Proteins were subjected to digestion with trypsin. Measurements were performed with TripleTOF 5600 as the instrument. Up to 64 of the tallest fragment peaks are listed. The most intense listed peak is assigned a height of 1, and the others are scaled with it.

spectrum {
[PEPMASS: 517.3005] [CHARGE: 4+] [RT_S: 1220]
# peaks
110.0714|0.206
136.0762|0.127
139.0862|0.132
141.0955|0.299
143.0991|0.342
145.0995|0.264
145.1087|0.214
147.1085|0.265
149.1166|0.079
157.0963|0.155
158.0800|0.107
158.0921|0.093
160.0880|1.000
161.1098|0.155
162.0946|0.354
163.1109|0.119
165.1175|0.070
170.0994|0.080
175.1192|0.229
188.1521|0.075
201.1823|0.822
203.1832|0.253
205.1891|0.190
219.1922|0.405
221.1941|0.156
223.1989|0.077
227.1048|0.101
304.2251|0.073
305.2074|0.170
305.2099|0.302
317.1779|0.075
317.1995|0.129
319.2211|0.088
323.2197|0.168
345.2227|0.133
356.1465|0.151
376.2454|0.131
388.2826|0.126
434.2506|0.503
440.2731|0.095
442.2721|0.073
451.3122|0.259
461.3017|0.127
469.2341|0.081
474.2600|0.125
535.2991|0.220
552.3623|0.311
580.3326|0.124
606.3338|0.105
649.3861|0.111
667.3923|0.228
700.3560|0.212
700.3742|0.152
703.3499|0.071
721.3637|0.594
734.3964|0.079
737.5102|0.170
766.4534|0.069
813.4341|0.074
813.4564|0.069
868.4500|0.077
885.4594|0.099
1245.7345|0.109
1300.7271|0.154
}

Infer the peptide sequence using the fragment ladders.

The neutral mass is 2065.173 Da for the 4+ precursor at m/z 517.3005.

y ladder, read from the C-terminal end, beginning with water plus a proton (19.018):
y1 451.3122: +432.2944 = K(+304.21)
y2 552.3623: +101.0501 = T
y3 667.3923: +115.0300 = D
y4 766.4534: +99.0611 = V
From the last y ion up to MH+: 1299.73 = an unresolved gap

Here is the b series, read from the N-terminus and starting from a proton (1.007):
b1 434.2506: +433.2433 = E with the terminal +304.21
b2 535.2991: +101.0485 = T
b3 606.3338: +71.0347 = A
b4 721.3637: +115.0299 = D
b6 1300.7271: +579.3634 = possibly F + K(+304.21)

Putting the steps together: [iTRAQ8plex]-ETAD<gap 579.3634>VDTK[iTRAQ8plex]. This is not a full sequence.

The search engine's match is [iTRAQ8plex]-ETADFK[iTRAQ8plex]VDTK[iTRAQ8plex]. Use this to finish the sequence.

Gap 579.3634 -> FK[iTRAQ8plex] (579.369)
The peptide's calculated mass is 2065.182 Da.

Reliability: 99%
Peak identities: 305.21 is tag ion | 434.25 is b1 | 451.31 is y1 | 535.30 is b2 | 552.36 is y2 | 606.33 is b3 | 649.39 is y3-H2O | 667.39 is y3 | 703.35 is b4-H2O | 721.36 is b4 | 766.45 is y4 | 1300.73 is b6